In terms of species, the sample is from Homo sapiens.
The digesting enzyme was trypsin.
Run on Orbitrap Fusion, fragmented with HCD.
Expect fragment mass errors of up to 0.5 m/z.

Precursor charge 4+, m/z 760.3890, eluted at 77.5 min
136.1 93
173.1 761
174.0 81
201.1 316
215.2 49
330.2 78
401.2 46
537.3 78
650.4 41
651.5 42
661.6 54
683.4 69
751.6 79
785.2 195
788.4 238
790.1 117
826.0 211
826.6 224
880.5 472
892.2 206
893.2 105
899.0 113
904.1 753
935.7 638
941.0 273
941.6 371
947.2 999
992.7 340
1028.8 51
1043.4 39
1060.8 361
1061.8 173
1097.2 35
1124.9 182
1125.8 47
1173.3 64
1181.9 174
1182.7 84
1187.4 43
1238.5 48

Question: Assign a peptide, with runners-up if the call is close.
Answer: SLEAYLNQHLSGFGAEREATLTIAQYR
Confidence: 99%

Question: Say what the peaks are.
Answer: {"imm Y": 136.1, "a2": 173.1, "b2": 201.1, "b3": 330.2, "b4": 401.2, "y4": 537.3, "y5": 650.4, "y6": 751.6, "y21³⁺": 788.4, "y14²⁺": 790.1, "y22³⁺": 826.0, "y23³⁺": 880.5, "y16²⁺": 892.2, "y24³⁺": 904.1, "y17²⁺": 935.7, "y25-H2O³⁺": 941.0, "y25³⁺": 947.2, "y19²⁺": 1060.8, "y20²⁺": 1124.9, "y21²⁺": 1181.9}

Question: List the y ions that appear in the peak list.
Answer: y4, y5, y6, y14, y16, y17, y19, y20, y21, y22, y23, y24 and y25.

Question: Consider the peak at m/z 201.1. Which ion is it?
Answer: m/z 201.1 represents b2, namely the first 2 residues (SL), charge 1+.

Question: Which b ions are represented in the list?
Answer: b2, b3 and b4.